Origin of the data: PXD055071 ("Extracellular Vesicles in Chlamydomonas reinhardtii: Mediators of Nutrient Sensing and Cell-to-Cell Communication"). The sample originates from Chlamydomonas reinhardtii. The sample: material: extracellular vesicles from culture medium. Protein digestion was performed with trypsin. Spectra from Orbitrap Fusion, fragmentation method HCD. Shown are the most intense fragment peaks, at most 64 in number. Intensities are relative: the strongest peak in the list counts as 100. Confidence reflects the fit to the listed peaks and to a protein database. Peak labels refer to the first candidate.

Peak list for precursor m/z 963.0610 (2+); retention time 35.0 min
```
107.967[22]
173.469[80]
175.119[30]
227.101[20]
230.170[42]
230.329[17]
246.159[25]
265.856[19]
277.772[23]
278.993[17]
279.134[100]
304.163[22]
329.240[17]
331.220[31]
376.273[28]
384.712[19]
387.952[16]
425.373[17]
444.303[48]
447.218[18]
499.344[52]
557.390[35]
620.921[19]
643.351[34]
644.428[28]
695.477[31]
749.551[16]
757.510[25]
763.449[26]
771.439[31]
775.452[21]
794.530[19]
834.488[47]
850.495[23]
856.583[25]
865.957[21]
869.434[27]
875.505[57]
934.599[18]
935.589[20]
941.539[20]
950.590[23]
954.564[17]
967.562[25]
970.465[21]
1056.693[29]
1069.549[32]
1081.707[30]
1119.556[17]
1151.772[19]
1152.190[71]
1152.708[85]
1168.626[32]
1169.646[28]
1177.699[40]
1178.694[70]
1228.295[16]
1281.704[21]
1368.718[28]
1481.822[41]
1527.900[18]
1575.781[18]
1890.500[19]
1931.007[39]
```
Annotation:
mz,ion
175.119,y1+
304.163,y2+
643.351,y5+
869.434,y7+
970.465,y8+
1069.549,y9+
1168.626,y10+
1281.704,y11+
1368.718,y12+
1481.822,y13+
331.220,b1+
444.303,b2+
557.390,b3+
644.428,b4+
757.510,b5+
856.583,b6+
1056.693,b8+
954.564,prec-NH3++
230.170,whole tag
Candidate sequences:
  (+229.16)-TLLSIVVTPELPEER (0.99)
Chemical formula: C84[13C]4H150N19[15N]O27
Monoisotopic mass: 1924.1084 Da
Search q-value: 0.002
Protein: VWFA domain-containing protein (CHLRE_09g401900v5, A0A2K3DCR6)
Position in protein: 340-354
Species: Chlamydomonas reinhardtii
Observed mass: 1924.107 Da
Residues the ladder does not order: P9-E10, L11-E13